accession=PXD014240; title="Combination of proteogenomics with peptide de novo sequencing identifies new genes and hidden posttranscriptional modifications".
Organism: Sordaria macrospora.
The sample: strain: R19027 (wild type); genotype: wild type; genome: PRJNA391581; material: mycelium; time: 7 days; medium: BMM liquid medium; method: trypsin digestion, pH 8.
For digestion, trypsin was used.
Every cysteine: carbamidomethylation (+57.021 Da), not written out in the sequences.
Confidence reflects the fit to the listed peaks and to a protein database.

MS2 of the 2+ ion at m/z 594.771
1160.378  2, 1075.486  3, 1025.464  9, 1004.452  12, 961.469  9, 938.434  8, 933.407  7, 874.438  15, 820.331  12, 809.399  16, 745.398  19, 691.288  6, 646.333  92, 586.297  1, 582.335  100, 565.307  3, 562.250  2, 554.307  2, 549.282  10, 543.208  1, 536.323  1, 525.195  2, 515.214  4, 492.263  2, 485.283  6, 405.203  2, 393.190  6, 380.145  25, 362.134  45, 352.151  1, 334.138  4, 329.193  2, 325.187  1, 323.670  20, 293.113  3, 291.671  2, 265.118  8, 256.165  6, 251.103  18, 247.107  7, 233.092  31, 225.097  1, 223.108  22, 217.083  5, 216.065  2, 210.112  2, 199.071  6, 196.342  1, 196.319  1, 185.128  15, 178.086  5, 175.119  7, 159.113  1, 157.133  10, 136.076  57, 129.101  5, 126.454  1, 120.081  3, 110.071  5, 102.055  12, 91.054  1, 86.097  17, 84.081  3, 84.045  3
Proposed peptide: YSEYPGVAM(+15.99)R
Estimated confidence: secure, 99%
Elemental formula: C52H77N13O17S | Intensity explained: 80% | Protein: Pyruvate decarboxylase (SMACR_03488, A0A8S8ZJ11) | Protein positions: 326-335 | Organism: Sordaria macrospora | Neutral mass: 1187.527 Da
Matched peaks:
y6-CH4SO	582.335
y6	646.333
imm(Y)	136.076
b3-H2O	362.134
b2-H2O	233.092
b3	380.145
a2	223.108
y6²⁺	323.670
y7-CH4SO	745.398
b2	251.103
y7	809.399
y8-CH4SO	874.438
imm(E)	102.055
y5	549.282
y9	1025.464
y9-CH4SO	961.469
EY-CO internal	265.118
y8	938.434
y1	175.119
y5-CH4SO	485.283
y3	393.190
SE-H2O internal	199.071
SE internal	217.083
a4	515.214
EY internal	293.113
imm(E-H2O)	84.045
y3-CH4SO	329.193
y4	492.263
y7²⁺	405.203
b4-H2O	525.195
y6-CH4SO²⁺	291.671
b4	543.208
a3	352.151
PGVA internal	325.187